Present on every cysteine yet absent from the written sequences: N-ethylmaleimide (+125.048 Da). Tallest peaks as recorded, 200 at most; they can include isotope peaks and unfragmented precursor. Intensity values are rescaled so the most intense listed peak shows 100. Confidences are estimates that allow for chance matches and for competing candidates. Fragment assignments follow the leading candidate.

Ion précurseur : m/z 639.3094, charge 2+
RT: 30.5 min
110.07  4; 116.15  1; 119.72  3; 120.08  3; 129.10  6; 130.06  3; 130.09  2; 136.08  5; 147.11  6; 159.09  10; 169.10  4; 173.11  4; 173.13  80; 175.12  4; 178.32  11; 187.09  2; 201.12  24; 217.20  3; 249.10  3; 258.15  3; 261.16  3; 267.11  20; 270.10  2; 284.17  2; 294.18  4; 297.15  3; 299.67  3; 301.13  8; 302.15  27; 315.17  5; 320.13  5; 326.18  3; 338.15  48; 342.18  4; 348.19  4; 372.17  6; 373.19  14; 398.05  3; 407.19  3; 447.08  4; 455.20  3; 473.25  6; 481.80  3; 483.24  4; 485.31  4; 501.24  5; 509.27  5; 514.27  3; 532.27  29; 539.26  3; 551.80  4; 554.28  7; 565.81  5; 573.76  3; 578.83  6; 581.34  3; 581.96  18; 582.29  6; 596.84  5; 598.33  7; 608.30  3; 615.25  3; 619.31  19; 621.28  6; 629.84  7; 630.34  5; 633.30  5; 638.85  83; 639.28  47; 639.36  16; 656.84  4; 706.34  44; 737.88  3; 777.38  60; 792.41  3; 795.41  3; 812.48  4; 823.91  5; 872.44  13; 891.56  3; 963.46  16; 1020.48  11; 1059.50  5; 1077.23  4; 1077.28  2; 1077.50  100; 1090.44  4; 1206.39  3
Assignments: y1 (147.11); y3 (261.16); y4 (348.19); y6 (532.27); y7 (619.31); y8 (706.34); y9 (777.38); y10 (963.46); y11 (1020.48); y12 (1077.50); y12 2+ (539.26); b2 (201.12); b3 (258.15); b4 (315.17); b5 (501.24); y1-H2O (129.10); y1-NH3 (130.09); y6-H2O (514.27); y12-H2O (1059.50); b4-H2O (297.15); b5-H2O (483.24); b6-H2O (554.28); a2 (173.13); internal GGW (301.13); internal GGWA (372.17); Imm-W (159.09)
Assignment: TVGGWASSPSSGGK [near certain, 99%]
PTMs: none | Chemical formula: C54H84N16O20 | Intensity explained: 48% | Bond coverage: 10 of 13 | Order taken from the database: T1-V2, P9-S10

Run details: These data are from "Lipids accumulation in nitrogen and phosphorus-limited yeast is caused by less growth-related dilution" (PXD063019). The study covers Yarrowia lipolytica and Rhodotorula toruloides. The study tests whether lipid accumulation in nitrogen- or phosphorus-limited oleaginous yeasts comes from higher lipid biosynthetic flux or from less dilution by growth, using 13C-glucose tracing and quantitative proteomics in Rhodotorula toruloides and Yarrowia lipolytica. These runs are label-free, absolute-quantification proteomics of R. toruloides lysate spiked with the UPS2 standard and fractionated by reverse-phase HPLC. Recorded for this sample: strain: IFO0880; material: cells; method: label-free data-dependent acquisition, Orbitrap Fusion Lumos. The digesting enzyme was trypsin. Peptide fragmentation: HCD.